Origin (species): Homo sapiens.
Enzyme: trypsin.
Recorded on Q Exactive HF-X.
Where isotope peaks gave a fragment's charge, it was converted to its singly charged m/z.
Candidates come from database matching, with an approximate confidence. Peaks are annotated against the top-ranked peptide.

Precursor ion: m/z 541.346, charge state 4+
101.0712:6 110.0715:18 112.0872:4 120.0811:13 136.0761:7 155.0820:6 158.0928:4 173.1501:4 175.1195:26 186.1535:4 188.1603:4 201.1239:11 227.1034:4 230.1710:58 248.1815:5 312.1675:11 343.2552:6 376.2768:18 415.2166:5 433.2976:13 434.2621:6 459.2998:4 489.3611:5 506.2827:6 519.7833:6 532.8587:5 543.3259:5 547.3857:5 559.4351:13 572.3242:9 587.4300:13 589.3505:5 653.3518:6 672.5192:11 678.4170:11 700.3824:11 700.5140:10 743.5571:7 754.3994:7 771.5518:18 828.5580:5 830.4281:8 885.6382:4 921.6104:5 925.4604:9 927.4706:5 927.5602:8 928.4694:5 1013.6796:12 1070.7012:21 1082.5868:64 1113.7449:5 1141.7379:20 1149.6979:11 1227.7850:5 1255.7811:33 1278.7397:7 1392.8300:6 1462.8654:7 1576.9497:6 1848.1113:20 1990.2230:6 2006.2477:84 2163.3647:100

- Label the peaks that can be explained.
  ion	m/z
y1 +R	175.1195
y8	1149.6979
y9 +E	1278.7397
y11 +AL	1462.8654
b1 +(tmt)-K(tmt)	587.4300
b2 +I	700.5140
b3 +A	771.5518
b5 +LE	1013.6796
b6 +G	1070.7012
b7 +A	1141.7379
b8 +N	1255.7811
y1-NH3	158.0928
y3-NH3	678.4170
a1	559.4351
a2	672.5192
a3	743.5571
a7	1113.7449
a8	1227.7850
imm(R-NH3)	112.0872
imm(Y)	136.0761
tag ion	230.1710

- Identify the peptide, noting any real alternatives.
  1. (tmt)-K(tmt)IALEGANVIYK(tmt)R (prob. 99%)

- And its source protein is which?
  TATA box-binding protein-like 1 (TBPL1, P62380), residues 30 to 42.